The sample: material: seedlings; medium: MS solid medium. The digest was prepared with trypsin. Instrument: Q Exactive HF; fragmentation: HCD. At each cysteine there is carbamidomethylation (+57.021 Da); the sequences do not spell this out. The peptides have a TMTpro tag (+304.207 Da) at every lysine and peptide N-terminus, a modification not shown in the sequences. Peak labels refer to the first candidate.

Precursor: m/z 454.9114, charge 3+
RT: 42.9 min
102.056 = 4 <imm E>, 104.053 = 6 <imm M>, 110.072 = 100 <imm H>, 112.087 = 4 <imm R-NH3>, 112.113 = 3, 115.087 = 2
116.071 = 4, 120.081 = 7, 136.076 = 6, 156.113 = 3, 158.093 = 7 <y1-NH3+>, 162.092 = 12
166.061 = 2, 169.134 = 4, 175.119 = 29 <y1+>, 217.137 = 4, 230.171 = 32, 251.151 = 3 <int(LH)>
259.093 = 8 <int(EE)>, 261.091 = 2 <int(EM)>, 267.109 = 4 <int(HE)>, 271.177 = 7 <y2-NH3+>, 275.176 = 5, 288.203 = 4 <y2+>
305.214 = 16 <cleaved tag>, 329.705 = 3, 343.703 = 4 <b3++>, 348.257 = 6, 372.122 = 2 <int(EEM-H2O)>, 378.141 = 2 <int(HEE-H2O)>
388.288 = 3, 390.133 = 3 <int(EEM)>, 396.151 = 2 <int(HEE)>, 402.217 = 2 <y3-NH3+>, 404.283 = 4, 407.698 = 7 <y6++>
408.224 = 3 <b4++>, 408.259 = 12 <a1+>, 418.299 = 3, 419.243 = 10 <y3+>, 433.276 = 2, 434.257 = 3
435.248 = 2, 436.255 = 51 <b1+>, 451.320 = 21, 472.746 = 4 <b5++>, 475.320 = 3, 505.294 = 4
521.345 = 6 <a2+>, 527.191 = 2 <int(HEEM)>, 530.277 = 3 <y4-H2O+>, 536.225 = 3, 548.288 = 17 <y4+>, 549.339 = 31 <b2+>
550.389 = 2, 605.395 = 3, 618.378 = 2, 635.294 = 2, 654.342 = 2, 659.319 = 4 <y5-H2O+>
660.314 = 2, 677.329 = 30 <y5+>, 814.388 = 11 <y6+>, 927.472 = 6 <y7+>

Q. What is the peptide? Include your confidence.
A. MLHEEMIR
P(correct): 99%

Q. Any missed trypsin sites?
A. No.

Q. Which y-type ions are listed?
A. y1, y2, y3, y4, y5, y6 and y7.